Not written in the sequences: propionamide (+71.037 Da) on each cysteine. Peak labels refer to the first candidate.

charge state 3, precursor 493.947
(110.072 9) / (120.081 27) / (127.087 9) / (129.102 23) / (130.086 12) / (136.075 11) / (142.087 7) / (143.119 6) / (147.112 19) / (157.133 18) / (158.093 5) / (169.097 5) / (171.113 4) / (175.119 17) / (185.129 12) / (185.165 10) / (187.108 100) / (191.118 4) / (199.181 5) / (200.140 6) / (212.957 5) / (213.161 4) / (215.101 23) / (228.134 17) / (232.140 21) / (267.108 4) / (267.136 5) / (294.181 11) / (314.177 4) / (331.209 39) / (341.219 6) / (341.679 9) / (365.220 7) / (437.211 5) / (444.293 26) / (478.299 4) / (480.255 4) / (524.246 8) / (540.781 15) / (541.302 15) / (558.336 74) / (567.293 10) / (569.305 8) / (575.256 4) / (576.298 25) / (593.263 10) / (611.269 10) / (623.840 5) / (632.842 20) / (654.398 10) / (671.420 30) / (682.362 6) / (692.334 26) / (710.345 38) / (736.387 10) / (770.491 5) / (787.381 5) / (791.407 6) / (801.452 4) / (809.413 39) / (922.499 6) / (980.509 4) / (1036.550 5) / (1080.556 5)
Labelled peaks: H immonium at 110.072 | a(2) at 143.119 | y(1)-NH3 at 158.093 | internal-SV-H2O at 169.097 | b(2) at 171.113 | y(1) at 175.119 | internal-VI-CO at 185.165 | internal-SV at 187.108 | internal-IN-CO at 200.140 | internal-VI at 213.161 | internal-IN at 228.134 | y(2) at 232.140 | internal-EH at 267.108 | y(3) at 331.209 | internal-INL at 341.219 | b(4) at 437.211 | y(4) at 444.293 | b(5) at 524.246 | y(5) at 558.336 | b(6)-H2O at 593.263 | y(6)-NH3 at 654.398 | y(6) at 671.420 | b(7)-H2O at 692.334 | b(7) at 710.345 | y(7) at 770.491 | b(8)-H2O at 791.407 | b(8) at 809.413 | b(9) at 922.499 | b(10) at 1036.550
Candidate peptides: {"AVEHSSVVINLVGR": "almost certain, 99%"}
Chemical formula: C64H110N20O20 | Share of listed intensity explained: 60% | From protein: NADH dehydrogenase [ubiquinone] 1 alpha subcomplex subunit 9, mitochondrial (NDUFA9, P34943) | Organism: Bos taurus | Neutral mass: 1478.819 Da | Stretches of unproven order: A1-V2, E3-H4, S6-V7

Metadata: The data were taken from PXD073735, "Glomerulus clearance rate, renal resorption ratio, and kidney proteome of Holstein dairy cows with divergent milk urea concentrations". The specimen is from Bos taurus. Conditions of this sample: strain: German Holstein; material: kidney cortex and medulla; medium: total mixed ration, 15% crude protein. Proteolysis: trypsin. Spectra were acquired on Q Exactive HF.